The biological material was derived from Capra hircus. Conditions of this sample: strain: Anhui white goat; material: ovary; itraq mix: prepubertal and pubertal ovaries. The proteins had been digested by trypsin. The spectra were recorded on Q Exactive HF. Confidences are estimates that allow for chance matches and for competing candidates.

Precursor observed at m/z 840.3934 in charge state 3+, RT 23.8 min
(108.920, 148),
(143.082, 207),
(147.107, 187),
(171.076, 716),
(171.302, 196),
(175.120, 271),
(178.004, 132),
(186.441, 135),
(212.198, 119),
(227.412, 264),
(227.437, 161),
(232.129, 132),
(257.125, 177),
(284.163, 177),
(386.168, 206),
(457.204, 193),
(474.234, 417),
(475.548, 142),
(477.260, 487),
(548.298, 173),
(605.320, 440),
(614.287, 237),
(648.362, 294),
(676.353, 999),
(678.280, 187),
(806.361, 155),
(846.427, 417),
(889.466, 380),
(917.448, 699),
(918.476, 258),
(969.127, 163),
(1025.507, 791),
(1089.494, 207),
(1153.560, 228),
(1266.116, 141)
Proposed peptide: (itraq8)-GDAGAP(ox)GAP(ox)GSQGAP(ox)GLQGM(ox)P(ox)GER (0.40); or something else (0.60)
Measured neutral mass: 2518.158 Da
Ion assignments:
- int(P(ox)G-CO), 143.082
- int(P(ox)G), 171.076
- y1, 175.120
- int(QGA), 257.125
- int(P(ox)GSQ), 386.168
- y4-NH3, 457.204
- y4, 474.234
- b2, 477.260
- b3, 548.298
- b4, 605.320
- y6-CH4SO, 614.287
- a5, 648.362
- b5, 676.353
- y6, 678.280
- y7, 806.361
- b7, 846.427
- a8, 889.466
- b8, 917.448
- y10-CH4SO, 1025.507
- y10, 1089.494
- y12-CH4SO, 1153.560